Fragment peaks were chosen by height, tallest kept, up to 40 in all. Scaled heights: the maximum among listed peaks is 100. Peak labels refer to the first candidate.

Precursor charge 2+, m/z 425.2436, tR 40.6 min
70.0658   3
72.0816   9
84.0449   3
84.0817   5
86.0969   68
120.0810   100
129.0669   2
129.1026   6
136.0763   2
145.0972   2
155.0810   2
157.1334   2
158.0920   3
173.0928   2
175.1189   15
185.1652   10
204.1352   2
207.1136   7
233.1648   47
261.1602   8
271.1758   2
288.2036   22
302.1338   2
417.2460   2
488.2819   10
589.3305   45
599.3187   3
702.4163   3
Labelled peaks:
175.1189	y1
288.2036	y2
417.2460	y3
488.2819	y4
589.3305	y5
702.4163	y6
261.1602	b2
158.0920	y1-NH3
271.1758	y2-NH3
233.1648	a2
145.0972	int(TA-CO)
155.0810	int(TA-H2O)
173.0928	int(TA)
302.1338	int(TAE)
84.0449	E-H2O immonium
86.0969	L/I immonium
120.0810	F immonium
Candidate sequences:
1. FLTAELR (high, 99%)
PTMs: none
Elemental formula: C39H64N10O11
Monoisotopic mass: 848.4756 Da
Explained intensity: 87%
Backbone bonds with an ion: 6 of 6
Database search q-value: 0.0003

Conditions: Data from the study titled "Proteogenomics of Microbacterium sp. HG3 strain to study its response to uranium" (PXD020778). Source species: Microbacterium sp. Sample details: strain: HG3. The protease here was trypsin. For these measurements the instrument was Q Exactive HF.